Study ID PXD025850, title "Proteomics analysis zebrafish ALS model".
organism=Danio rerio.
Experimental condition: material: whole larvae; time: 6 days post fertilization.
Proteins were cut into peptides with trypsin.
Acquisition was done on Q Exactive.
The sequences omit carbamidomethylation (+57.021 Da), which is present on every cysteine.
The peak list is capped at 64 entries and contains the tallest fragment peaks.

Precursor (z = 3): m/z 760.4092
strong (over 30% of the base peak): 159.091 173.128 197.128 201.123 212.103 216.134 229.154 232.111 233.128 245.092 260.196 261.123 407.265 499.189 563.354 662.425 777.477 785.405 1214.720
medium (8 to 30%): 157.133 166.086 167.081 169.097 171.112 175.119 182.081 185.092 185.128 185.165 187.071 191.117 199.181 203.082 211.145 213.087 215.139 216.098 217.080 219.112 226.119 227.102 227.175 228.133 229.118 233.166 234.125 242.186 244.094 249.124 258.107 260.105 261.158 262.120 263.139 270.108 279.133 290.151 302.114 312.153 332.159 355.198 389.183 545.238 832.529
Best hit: YPNFGEAASKPDGLAVVGVFLK - 0.90
Molecular formula: C107H163N25O30; Monoisotopic mass: 2278.1998 Da; Error: +2.6 ppm; Explained intensity: 25%; Source protein: Carbonic anhydrase (cahz, Q92051); Residues: 127-148; Taxon: Danio rerio
Fragment annotation:
ion	m/z
y2	260.20
y3	407.27
y5	563.35
y6	662.43
y8	832.53
y12	1214.72
b2	261.12
y2-H2O	242.19
a2	233.13
GEA internal	258.11
PDG internal	270.11
PNFGE internal	545.24